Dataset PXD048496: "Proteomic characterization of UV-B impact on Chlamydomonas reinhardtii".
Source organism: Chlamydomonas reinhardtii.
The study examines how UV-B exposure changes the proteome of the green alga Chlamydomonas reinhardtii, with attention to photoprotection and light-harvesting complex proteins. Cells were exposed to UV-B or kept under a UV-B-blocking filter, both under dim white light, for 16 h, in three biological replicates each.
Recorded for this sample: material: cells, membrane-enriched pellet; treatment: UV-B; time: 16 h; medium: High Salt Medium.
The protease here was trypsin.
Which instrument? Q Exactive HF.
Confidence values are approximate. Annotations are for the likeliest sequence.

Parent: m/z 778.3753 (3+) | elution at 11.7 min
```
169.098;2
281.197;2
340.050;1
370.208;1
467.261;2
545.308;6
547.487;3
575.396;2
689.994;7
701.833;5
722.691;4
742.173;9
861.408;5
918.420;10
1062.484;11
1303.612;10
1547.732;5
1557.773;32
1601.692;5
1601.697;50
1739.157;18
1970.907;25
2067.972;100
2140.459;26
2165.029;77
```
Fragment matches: 545.308: y_5, 861.408: y_9, 918.420: y_10 +G, 1062.484: y_12 +GS, 1303.612: y_15 +SGP, 1601.697: y_19, 1970.907: y_23, 2067.972: y_24 +P, 689.994: y_24^3, 2165.029: y_25 +P, 169.098: b_2 +AP, 370.208: PGSK internal, 467.261: PPGSK internal
Top candidate: APPPPGSKPGSGSGPGSGSGGDGAEIR
Reliability: very likely
Mods: none
Elemental formula: C96H153N31O37
Theoretical neutral mass: 2332.1044 Da
Precursor error: -0.1 ppm
Bonds covered: 9 of 26
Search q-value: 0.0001
Protein's organism: Chlamydomonas reinhardtii
Neutral mass: 2332.104 Da
Residues whose order the peaks leave open: A1-P2, P5-K8, P9-G12, S13-P15, G16-S17, S19-D22, G23-R27